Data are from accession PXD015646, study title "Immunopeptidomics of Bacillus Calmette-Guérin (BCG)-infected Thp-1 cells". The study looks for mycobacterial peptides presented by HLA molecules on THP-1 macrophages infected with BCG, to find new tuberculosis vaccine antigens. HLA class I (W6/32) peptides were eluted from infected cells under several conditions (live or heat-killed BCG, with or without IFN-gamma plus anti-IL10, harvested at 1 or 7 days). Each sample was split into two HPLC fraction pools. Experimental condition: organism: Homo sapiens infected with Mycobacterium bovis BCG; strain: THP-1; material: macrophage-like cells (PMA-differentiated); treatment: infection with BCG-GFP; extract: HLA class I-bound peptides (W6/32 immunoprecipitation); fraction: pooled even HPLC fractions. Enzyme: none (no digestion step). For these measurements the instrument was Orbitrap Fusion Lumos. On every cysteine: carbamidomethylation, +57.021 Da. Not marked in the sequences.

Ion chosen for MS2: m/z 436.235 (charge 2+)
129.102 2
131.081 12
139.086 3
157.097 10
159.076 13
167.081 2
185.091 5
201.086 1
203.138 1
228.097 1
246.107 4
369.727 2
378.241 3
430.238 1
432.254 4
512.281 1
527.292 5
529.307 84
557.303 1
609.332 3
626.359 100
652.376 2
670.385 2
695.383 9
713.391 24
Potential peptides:
#1 SASPPSRAV (0.70)
#2 SASPPLSGR (0.30)
The evidence is split between these peptides.
Peak annotations for the first candidate: a2 131.081, internal SP-CO 157.097, b2 159.076, internal SP-H2O 167.081, internal SP 185.091, b3-H2O 228.097, b3 246.107, y4 432.254, y5-NH3 512.281, y5 529.307, y6-NH3 609.332, y6 626.359, y7-H2O 695.383, y7 713.391